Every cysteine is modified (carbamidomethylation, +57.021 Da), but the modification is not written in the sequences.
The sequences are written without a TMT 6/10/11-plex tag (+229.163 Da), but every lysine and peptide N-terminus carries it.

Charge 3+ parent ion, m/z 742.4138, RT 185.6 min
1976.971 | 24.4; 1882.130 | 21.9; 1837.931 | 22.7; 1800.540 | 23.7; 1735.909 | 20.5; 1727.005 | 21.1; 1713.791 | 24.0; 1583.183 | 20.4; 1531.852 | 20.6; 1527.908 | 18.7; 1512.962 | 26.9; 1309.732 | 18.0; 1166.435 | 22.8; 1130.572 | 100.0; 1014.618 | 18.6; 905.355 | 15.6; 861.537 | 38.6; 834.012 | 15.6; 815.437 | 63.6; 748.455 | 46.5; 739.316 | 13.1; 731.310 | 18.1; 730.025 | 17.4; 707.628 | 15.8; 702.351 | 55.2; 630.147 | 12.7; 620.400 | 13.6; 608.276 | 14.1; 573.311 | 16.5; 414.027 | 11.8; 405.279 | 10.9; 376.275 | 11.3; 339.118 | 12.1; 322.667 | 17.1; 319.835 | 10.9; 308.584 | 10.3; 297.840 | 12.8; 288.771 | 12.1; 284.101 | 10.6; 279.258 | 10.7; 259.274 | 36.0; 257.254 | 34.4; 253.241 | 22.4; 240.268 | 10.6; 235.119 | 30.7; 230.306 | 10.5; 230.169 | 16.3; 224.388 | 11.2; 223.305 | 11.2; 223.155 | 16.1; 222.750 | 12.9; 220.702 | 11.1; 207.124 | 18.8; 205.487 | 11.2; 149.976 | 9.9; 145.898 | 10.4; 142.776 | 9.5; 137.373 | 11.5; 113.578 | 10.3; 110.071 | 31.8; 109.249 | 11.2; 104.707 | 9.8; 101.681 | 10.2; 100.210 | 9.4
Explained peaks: 110.07 is immonium H, 230.17 is whole tag, 376.28 is y1, 573.31 is b3, 620.40 is y3, 702.35 is b4, 748.46 is y5, 815.44 is b5, 861.54 is y6, 1130.57 is b8
ID: DLDEILSDPHIGALMK, probability 99%
PTMs: only the fixed ones
Theoretical neutral mass: 2224.2179 Da
Error: +0.7 ppm
Intensity explained: 31%
Backbone bonds with an ion: 8 of 15
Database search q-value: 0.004
Protein match: MAGUK p55 subfamily member 6 (MGAL_10B005294, A0A8B6DCW7)
Species: Mytilus galloprovincialis
Residues whose order the peaks leave open: D1-D3, L6-D8, P9-H10, G12-A13, L14-M15

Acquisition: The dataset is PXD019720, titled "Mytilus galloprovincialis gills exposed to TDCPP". The sample originates from Mytilus galloprovincialis. Conditions of this sample: run type: fraction series; material: gills; mixed conditions: control, solvent control (acetone) and TDCPP 10 µg/L at 7 and 28 days; extract: high pH reversed-phase peptide fraction; fraction: fraction 5. Digestion of the proteins employed trypsin. Mass spectrometer: LTQ Orbitrap Elite.